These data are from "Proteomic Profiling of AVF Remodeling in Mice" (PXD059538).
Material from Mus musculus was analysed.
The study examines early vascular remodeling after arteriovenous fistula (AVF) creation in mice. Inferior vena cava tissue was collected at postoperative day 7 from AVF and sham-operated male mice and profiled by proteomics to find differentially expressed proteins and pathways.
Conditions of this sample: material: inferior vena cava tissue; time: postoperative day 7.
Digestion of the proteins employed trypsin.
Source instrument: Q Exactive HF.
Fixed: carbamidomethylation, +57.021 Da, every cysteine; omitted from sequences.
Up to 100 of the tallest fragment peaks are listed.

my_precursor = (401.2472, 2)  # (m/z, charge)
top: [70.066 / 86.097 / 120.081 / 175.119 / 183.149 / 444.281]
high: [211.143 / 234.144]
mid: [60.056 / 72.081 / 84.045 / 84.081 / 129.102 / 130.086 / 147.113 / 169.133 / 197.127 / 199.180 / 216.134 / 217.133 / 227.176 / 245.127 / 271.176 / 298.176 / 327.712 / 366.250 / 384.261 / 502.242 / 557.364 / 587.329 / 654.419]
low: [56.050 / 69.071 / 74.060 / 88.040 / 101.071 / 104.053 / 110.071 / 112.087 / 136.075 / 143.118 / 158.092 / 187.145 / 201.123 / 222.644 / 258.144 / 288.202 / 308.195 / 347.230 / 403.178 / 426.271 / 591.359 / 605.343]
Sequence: FPIPISK
ID confidence: very likely, 90%
Runners-up: FPLPLSK (long shot, 5%)
These differ only by I and L, which have the same mass.
Chemical formula: C40H64N8O9
Theoretical neutral mass: 800.4796 Da
Error: +0.3 ppm
Share of listed intensity explained: 73%
Residues the ladder does not order: none
Identified fragments for the leading candidate: Imm-P at 70.07 | Imm-K-NH3 at 84.08 | Imm-L/I at 86.10 | Imm-F at 120.08 | y1-H2O at 129.10 | y1-NH3 at 130.09 | y1 at 147.11 | PI-CO internal at 183.15 | IS internal at 201.12 | PI internal at 211.14 | y2-H2O at 216.13 | a2 at 217.13 | y4(2+) at 222.64 | y2 at 234.14 | b2 at 245.13 | PIS internal at 298.18 | PIP internal at 308.20 | y6(2+) at 327.71 | y3 at 347.23 | y4-H2O at 426.27 | y4 at 444.28 | y5 at 557.36 | y6 at 654.42